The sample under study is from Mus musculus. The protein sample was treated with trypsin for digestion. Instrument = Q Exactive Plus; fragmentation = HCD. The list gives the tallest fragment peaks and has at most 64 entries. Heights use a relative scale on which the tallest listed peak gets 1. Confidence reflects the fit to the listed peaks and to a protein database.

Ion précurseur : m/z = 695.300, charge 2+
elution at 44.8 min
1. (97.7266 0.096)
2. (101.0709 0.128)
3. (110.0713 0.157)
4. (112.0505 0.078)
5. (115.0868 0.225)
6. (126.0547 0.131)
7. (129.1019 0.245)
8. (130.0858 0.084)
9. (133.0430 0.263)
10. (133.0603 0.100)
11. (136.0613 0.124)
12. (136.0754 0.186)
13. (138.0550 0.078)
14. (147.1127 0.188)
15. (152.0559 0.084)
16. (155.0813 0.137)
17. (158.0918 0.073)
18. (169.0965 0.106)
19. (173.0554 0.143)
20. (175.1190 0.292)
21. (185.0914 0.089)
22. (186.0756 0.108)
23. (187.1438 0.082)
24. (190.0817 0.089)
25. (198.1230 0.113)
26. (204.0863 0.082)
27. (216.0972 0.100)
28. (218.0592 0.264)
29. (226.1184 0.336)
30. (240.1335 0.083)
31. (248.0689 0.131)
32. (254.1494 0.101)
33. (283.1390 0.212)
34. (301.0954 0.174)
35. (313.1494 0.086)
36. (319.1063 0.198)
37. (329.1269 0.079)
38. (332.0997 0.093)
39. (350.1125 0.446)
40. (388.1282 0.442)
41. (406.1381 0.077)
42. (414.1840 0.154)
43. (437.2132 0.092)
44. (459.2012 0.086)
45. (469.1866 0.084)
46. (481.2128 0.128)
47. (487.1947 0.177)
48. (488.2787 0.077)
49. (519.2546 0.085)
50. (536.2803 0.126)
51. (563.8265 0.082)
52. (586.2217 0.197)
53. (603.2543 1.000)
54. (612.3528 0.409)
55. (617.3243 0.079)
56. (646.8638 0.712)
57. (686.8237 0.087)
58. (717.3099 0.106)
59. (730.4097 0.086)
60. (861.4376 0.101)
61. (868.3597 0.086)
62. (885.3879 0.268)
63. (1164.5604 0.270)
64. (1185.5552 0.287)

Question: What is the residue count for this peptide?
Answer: The peptide has 14 residues.

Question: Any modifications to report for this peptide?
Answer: Yes, report carbamidomethylation on C1 and carbamidomethylation on C12.

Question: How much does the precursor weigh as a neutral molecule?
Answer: It comes to 1388.585 Da, via (m/z − 1.00728) × 2.

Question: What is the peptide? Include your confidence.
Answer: C[+57.0215]SASVPANPGVC[+57.0215]GN (99%)

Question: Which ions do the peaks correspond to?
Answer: 603.2543: y6 | 350.1125: y3 | 388.1282: b4-18 | 885.3879: y9 | 133.0430: a1 | 283.1390: internal-PAN | 319.1063: b3 | 586.2217: y6-17 | 487.1947: b5-18 | 301.0954: b3-18 | 173.0554: y2-17 | 248.0689: b2 | 536.2803: internal-PANPGV | 254.1494: internal-PGV | 133.0603: y1 | 332.0997: y3-18 | 437.2132: internal-PANPG | 190.0817: y2 | 868.3597: y9-17 | 406.1381: b4

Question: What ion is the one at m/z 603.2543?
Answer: The m/z 603.2543 peak is y6, meaning the last 6 residues (PGVCGN), charge 1+.

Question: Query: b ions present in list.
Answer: b2, b3 and b4.

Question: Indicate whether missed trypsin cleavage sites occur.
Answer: The peptide contains none.